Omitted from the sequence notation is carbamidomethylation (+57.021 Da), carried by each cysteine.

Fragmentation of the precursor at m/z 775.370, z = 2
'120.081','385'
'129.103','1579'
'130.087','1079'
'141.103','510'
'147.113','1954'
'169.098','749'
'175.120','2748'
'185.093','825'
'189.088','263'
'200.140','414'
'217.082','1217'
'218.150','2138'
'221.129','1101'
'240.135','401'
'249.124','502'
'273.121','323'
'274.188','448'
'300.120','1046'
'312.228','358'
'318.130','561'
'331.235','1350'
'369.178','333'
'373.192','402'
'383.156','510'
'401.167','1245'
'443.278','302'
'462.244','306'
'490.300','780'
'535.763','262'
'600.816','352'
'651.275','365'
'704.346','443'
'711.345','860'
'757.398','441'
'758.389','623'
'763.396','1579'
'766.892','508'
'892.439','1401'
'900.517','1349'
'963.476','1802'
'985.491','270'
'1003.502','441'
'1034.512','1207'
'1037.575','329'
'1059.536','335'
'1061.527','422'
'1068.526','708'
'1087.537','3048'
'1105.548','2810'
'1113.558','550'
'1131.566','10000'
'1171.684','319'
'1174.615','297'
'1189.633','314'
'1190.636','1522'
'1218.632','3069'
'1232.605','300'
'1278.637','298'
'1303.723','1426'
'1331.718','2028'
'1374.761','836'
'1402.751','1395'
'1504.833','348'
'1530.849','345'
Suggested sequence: TDTTPAAEGTDTLTR (prob. 99%)
Calculated monoisotopic mass: 1548.7267 Da; Intensity explained: 38%; Bond coverage: 9 of 14; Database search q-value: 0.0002; Species: Streptomyces rimosus; Neutral mass: 1548.725 Da
Assignments:
175.120  y1
189.088  a2
217.082  b2
240.135  int PAA
300.120  b3-H2O
318.130  b3
369.178  int PAAE
401.167  b4-H2O
490.300  y4
763.396  y7
892.439  y8
963.476  y9
1034.512  y10
1113.558  y11-H2O
1131.566  y11
1232.605  y12

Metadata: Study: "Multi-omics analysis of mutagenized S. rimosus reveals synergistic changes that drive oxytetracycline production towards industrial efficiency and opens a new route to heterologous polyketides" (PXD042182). Taxonomy: Streptomyces rimosus subsp. rimosus. The sample: material: cells. Proteolysis: trypsin. Mass spectrometer used: Q Exactive HF. Processing: isotope clusters collapsed and converted to charge 1; other peaks left as measured.